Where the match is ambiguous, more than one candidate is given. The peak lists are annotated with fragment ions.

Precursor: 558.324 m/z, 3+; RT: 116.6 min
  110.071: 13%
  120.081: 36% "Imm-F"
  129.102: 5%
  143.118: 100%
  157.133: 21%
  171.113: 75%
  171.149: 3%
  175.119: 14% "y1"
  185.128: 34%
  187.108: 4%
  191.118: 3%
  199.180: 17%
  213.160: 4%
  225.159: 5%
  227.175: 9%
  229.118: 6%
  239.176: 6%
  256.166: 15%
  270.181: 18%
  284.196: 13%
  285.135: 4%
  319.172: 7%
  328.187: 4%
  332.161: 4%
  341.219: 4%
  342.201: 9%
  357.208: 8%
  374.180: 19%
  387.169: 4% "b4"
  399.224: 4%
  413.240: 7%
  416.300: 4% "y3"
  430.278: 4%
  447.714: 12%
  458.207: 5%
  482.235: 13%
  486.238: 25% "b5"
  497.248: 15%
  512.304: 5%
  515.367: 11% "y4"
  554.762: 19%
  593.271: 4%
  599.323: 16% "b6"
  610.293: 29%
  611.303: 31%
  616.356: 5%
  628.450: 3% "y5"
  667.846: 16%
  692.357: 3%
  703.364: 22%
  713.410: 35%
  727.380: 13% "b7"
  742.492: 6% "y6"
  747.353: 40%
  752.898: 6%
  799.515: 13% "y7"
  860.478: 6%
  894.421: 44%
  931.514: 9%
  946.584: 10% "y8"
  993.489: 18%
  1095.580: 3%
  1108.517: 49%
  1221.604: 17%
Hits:
  M[+15.9949]VS[-18.0106]AVLQFGNIVLKR [probable, 85%]
Mods: oxidation on M1 and dehydration on S3
Elemental formula: C76H129N21O19S
Calculated mass: 1671.9494 Da
Bonds covered: 10 of 14
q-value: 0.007
Protein match: Myosin heavy chain 14 (MYH14, A0AAA9S4Q7)
Species: Bos taurus
Neutral mass: 1671.950 Da
Order not fixed by the main ion series: M1-A4, L13-K14

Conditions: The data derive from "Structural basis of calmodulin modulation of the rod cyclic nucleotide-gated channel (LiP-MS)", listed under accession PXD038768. The biological material was derived from Bos taurus. Limited proteolysis coupled to mass spectrometry (LiP-MS) was used to map structural changes in the rod cyclic nucleotide-gated channel when it binds calmodulin, directly in native bovine rod outer segment membranes. Membrane suspensions were incubated with increasing amounts of calmodulin (0-3 ug) and briefly digested with proteinase K (LiP), or mock-treated with water as trypsin-only controls, in quadruplicates. The sample: material: rod outer segment membranes. Digestion enzyme: trypsin. The fragmentation method was HCD, and the measurements were made on Orbitrap Exploris 480.